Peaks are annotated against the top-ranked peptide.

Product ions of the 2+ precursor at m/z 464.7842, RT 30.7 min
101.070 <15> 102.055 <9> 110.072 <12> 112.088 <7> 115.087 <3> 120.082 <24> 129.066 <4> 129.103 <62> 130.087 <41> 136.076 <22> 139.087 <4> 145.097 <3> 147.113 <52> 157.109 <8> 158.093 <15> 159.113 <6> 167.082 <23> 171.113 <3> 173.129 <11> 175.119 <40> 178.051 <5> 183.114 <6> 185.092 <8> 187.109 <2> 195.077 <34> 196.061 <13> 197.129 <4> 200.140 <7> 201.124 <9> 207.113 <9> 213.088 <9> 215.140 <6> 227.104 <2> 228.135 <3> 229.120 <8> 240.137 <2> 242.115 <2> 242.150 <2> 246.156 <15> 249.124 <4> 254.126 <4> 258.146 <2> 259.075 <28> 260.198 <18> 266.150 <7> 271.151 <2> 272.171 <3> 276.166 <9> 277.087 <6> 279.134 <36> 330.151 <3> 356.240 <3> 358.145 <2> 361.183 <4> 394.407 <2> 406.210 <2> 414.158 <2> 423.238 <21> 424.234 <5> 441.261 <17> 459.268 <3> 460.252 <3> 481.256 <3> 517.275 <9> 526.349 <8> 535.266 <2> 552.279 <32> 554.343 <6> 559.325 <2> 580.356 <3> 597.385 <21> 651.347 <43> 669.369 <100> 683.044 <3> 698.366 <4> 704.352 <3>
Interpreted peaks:
* 669.369 = b6
* 129.103 = y1-H2O
* 147.113 = y1
* 130.087 = y1-NH3
* 260.198 = y2
* 441.261 = b4
* 526.349 = a5
* 112.088 = immonium R-NH3
* 554.343 = b5
* 424.234 = b4-NH3
* 254.126 = b2-NH3
* 356.240 = a3
* 271.151 = b2
What it could be:
  RNLGIDIK (confidence 95%)
Mods: none; Molecular formula: C40H73N13O12; Calculated monoisotopic mass: 927.5502 Da; Mass error: +4.0 ppm; Explained intensity: 35%; Cleavages seen: 5 of 7; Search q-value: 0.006; Order not shown by the fragments: R1-N2, L3-G4

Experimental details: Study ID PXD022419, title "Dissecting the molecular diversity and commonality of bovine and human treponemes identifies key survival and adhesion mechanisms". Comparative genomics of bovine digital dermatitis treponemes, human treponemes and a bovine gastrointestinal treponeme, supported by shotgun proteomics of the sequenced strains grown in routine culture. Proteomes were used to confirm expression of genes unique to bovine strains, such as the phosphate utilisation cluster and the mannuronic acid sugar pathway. Conditions of this sample: organism: Treponema sp. T19; material: cell pellet. Cleavage enzyme: trypsin. Instrument used: Q Exactive.